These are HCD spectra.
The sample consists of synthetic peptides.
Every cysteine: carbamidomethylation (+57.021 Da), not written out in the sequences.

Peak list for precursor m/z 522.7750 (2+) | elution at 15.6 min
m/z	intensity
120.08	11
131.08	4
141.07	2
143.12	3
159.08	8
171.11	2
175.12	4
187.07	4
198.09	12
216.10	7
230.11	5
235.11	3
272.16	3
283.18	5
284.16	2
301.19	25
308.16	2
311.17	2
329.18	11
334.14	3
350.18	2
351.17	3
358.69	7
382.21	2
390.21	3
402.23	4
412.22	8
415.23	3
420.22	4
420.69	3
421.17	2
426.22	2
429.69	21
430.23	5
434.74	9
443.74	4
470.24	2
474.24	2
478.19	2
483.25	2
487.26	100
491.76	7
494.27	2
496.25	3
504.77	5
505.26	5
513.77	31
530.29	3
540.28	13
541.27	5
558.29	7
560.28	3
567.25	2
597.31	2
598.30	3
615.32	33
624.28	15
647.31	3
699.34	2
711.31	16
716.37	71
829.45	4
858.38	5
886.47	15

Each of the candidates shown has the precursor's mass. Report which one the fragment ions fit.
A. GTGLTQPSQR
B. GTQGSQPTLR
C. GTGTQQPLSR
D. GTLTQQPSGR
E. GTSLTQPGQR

GTGLTQPSQR, candidate A. Ion matches (b and y): 17 for A, 5 for B, 8 for C, 6 for D and 5 for E.

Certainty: firm, 99%
Peak identities: 131.08 (a2), 141.07 (b2-H2O), 143.12 (int GL-CO), 159.08 (b2), 171.11 (int GL), 175.12 (y1), 198.09 (b3-H2O), 216.10 (b3), 230.11 (int TQ), 272.16 (int TGL), 301.19 (a4), 308.16 (y5 2+), 311.17 (b4-H2O), 329.18 (b4), 350.18 (y6-NH3 2+), 358.69 (y6 2+), 390.21 (y3), 402.23 (a5), 412.22 (b5-H2O), 415.23 (y7 2+), 430.23 (b5), 434.74 (y8-H2O 2+), 443.74 (y8 2+), 470.24 (y4-NH3), 487.26 (y4), 494.27 (y9 2+), 513.77 (p-H2O 2+), 530.29 (a6), 540.28 (b6-H2O), 558.29 (b6), 597.31 (y5-H2O), 598.30 (y5-NH3), 615.32 (y5), 699.34 (y6-NH3), 716.37 (y6), 829.45 (y7), 886.47 (y8)